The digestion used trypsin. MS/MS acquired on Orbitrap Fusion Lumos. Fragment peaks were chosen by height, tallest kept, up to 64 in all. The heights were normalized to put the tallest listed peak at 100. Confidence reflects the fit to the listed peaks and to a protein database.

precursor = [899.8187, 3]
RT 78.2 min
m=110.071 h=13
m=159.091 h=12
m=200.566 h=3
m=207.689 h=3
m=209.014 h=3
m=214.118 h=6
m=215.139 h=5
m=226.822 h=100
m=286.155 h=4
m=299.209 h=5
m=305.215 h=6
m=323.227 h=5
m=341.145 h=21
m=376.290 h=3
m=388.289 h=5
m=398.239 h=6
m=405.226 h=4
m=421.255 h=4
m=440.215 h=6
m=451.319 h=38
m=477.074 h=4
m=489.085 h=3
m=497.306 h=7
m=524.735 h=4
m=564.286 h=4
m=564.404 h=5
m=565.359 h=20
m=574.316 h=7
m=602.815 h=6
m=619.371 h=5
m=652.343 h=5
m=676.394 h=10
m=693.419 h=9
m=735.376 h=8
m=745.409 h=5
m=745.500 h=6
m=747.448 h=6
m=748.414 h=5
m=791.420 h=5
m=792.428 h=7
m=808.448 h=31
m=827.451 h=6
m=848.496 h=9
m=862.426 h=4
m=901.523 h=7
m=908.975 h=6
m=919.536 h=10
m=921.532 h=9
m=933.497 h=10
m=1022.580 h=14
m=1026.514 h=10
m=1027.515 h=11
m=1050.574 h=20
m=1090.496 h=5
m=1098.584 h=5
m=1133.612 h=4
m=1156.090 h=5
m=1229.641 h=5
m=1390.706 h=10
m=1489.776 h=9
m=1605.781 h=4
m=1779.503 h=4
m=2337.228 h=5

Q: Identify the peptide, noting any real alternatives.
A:
- AAAIAVIHTAMPAGDVWTIDQNK(+304.21) (prob. 0.99)

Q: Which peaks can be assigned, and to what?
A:
* 451.32 = y1
* 565.36 = y2
* 693.42 = y3
* 808.45 = y4
* 921.53 = y5
* 1022.58 = y6
* 214.12 = b3
* 398.24 = b5
* 497.31 = b6
* 747.45 = b8
* 848.50 = b9
* 919.54 = b10
* 1050.57 = b11
* 574.32 = b12^2+
* 1390.71 = b15
* 1489.78 = b16
* 676.39 = y3-17
* 791.42 = y4-17
* 901.52 = b10-18
* 215.14 = int(TI)
* 286.16 = int(VW)
* 341.15 = int(PAGD)
* 421.26 = int(AVIH)
* 440.22 = int(PAGDV)
* 110.07 = H immonium
* 159.09 = W immonium
* 305.22 = tag ion

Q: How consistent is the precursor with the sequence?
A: Theoretical m/z = 899.8166, thus error = +2.3 ppm.

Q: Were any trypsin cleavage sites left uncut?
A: Count: 0.

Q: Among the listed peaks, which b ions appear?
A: b3, b5, b6, b8, b9, b10, b11, b12, b15 and b16.

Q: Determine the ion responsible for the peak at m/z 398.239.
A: Identity of m/z 398.239: b5 - the first 5 residues (AAAIA), charge 1+.